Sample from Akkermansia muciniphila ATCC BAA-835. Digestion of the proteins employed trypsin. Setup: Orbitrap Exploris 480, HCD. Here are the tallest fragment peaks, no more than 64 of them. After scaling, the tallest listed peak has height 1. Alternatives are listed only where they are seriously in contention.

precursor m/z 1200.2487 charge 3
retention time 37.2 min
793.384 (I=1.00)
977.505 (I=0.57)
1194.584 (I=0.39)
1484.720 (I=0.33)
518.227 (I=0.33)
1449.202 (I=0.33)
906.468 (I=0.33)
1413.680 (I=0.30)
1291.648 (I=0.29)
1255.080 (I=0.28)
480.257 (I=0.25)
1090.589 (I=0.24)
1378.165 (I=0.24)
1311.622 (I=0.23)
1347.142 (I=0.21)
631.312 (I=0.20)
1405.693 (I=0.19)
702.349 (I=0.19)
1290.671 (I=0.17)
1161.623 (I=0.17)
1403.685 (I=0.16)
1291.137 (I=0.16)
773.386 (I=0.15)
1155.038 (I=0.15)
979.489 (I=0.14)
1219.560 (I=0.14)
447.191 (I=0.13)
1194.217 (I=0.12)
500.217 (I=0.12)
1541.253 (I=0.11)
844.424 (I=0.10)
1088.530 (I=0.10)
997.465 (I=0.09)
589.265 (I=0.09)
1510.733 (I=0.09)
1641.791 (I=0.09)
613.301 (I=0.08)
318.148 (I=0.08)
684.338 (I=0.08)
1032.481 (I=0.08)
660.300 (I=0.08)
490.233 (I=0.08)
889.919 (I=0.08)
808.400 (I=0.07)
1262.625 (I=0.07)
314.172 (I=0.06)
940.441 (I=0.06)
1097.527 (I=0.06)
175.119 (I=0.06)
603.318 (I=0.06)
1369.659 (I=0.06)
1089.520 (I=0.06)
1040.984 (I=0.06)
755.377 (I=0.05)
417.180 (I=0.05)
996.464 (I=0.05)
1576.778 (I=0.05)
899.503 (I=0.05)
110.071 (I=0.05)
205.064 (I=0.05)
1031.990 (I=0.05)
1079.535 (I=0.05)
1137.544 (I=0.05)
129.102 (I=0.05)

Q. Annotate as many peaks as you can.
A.
110.071,Imm-H
175.119,y1
205.064,b2
314.172,int IEA
318.148,b3
417.180,int CIEA
447.191,b4
480.257,y4
490.233,a5
500.217,b5-18
518.227,b5
603.318,a6
613.301,b6-18
631.312,b6
684.338,b7-18
702.349,b7
755.377,b8-18
773.386,b8
793.384,y7
844.424,b9
889.919,b17^2+
906.468,y8
940.441,b18^2+
977.505,y9
979.489,y18^2+
997.465,b19^2+
1040.984,b20^2+
1079.535,y20^2+
1090.589,y10
1097.527,b21^2+
1155.038,b22^2+
1161.623,y11
1219.560,b23^2+
1255.080,b24^2+
1262.625,y23^2+
1290.671,y12
1291.137,y24^2+
1291.648,y24^2+ isotope
1311.622,b25^2+
1347.142,b26^2+
1369.659,y25-17^2+
1378.165,y25^2+
1403.685,b27^2+
1405.693,y13
1413.680,y26^2+
1449.202,y27^2+
1484.720,y28^2+
1541.253,y29^2+
1576.778,y30^2+

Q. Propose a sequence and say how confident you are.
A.
1. TCIEALAAAC(pam)GHTQSLHTNSLDEAIALPTDFSAR (prob. 90%)

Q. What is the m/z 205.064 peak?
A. The m/z 205.064 peak is b2, meaning the first 2 residues (TC), charge 1+.

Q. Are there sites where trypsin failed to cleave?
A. Count: 0.

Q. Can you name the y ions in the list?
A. y1, y4, y7, y8, y9, y10, y11, y12, y13, y18, y20, y23, y24, y25, y26, y27, y28, y29 and y30.